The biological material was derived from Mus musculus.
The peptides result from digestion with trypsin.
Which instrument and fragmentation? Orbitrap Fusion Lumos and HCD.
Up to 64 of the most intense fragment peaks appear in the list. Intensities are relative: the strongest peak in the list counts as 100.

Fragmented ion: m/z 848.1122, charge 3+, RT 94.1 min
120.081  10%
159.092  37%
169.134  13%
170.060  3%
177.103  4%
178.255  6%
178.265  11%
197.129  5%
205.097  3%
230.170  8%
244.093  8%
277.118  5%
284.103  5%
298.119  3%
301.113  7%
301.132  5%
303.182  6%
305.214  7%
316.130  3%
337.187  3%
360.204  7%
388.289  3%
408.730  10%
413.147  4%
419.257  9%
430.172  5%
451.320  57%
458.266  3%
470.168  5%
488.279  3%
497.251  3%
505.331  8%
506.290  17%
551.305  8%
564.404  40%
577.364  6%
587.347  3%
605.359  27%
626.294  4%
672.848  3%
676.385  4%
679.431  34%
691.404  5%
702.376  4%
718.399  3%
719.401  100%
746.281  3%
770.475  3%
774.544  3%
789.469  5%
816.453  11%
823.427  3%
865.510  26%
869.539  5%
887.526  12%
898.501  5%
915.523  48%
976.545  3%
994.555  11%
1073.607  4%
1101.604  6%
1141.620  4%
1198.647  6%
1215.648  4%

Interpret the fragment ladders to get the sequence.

A precursor at m/z 848.1122 with charge 3+ means a neutral mass of 2541.315 Da.

From a start of water plus a proton (19.018), the y ions read from the C-terminal end:
y1 451.320: +432.302 = K(+304.21)
y2 564.404: +113.084 = L/I
y3 679.431: +115.027 = D
y4 865.510: +186.079 = W
y5 994.555: +129.045 = E
y6 1141.620: +147.065 = F
y7 1198.647: +57.027 = G
From: last y ion; to: whole peptide (MH+); difference: 1343.68 = an unassigned stretch

b series from the N-terminal end, starting value H+ (1.007):
b1 419.257: +418.250 = N with the terminal +304.21
b2 506.290: +87.033 = S
b3 605.359: +99.069 = V
b4 719.401: +114.042 = N
b5 816.453: +97.052 = P
b6 915.523: +99.070 = V
b7 1101.604: +186.081 = W
b8 1215.648: +114.044 = N

Across the two ladders, b 1215.648 to the complement of y 1198.647: 129.03 = E

This spectrum was matched to (tmtpro)-NSVNPVWNEGFEWDLK(tmtpro), which has a computed mass of 2541.315 Da. The steps do not tell L from I, so the letters chosen there are not shown by the ladders.

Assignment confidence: almost certain, 99%
Peaks accounted for: [(719.401, "b4"), (451.320, "y1"), (915.523, "b6"), (564.404, "y2"), (159.092, "immonium W"), (679.431, "y3"), (605.359, "b3"), (865.510, "y4"), (506.290, "b2"), (169.134, "int. PV-CO"), (887.526, "a6"), (994.555, "y5"), (816.453, "b5"), (120.081, "immonium F"), (419.257, "b1"), (244.093, "int. NE"), (305.214, "intact tag"), (301.113, "int. NEG"), (577.364, "a3"), (1101.604, "b7"), (1198.647, "y7"), (430.172, "int. WNE"), (301.132, "int. WN"), (691.404, "a4"), (277.118, "int. FE"), (197.129, "int. PV"), (898.501, "b6-NH3"), (177.103, "int. GF-CO"), (702.376, "b4-NH3"), (1073.607, "a7"), (1141.620, "y6"), (626.294, "int. PVWNE"), (1215.648, "b8"), (587.347, "b3-H2O"), (488.279, "b2-H2O"), (298.119, "int. EW-H2O"), (205.097, "int. GF"), (497.251, "int. NPVW"), (316.130, "int. EW"), (976.545, "y5-H2O")]